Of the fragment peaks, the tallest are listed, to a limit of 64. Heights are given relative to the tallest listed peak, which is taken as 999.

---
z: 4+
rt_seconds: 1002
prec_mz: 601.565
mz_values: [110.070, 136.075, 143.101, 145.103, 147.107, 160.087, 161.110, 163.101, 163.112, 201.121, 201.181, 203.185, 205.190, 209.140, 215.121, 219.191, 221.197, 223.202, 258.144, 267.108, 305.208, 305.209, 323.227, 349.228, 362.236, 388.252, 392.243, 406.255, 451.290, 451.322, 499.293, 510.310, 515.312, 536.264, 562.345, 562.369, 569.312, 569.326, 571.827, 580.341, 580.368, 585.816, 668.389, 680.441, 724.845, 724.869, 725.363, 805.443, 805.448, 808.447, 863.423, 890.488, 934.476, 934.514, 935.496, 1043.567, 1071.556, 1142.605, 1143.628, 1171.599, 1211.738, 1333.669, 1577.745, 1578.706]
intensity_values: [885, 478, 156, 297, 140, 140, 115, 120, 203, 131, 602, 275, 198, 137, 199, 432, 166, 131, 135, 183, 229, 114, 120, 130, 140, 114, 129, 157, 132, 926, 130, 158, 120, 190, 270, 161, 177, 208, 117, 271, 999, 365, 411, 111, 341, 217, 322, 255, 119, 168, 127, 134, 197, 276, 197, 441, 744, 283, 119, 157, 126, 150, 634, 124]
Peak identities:
- y1 +K[iTRAQ8plex], 451.322
- y2 +E, 580.368
- b1 +[iTRAQ8plex]-T, 406.255
- b2 +Y, 569.326
- b3 +V, 668.389
- b4 +H, 805.448
- b5 +E, 934.476
- b6 +H, 1071.556
- b7(2+) +V, 585.816
- b8 +Y, 1333.669
- b9(2+) +D, 724.869
- b10 +E, 1577.745
- y2-H2O, 562.345
- internal HE, 267.108
- imm H, 110.070
- imm Y, 136.075
Top hit: [iTRAQ8plex]-TYVHEHVYDEFVEK[iTRAQ8plex]
Certainty: 0.99
Calculated monoisotopic mass: 2402.2368 Da
Protein: aldehyde dehydrogenase (NAD(+)) (Ahy_A03g011066, A0A445DPK7)
Position in protein: 371-384
Organism: Arachis hypogaea
Observed mass: 2402.231 Da
Order not fixed by the main ion series: F11-V12

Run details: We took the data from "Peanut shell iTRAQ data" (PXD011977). Origin (species): Arachis hypogaea. Conditions of this sample: run type: fraction series; material: shell; extract: high-pH reversed-phase peptide fraction; itraq channels: mixed treatment conditions. Digested with trypsin. The data come from TripleTOF 5600.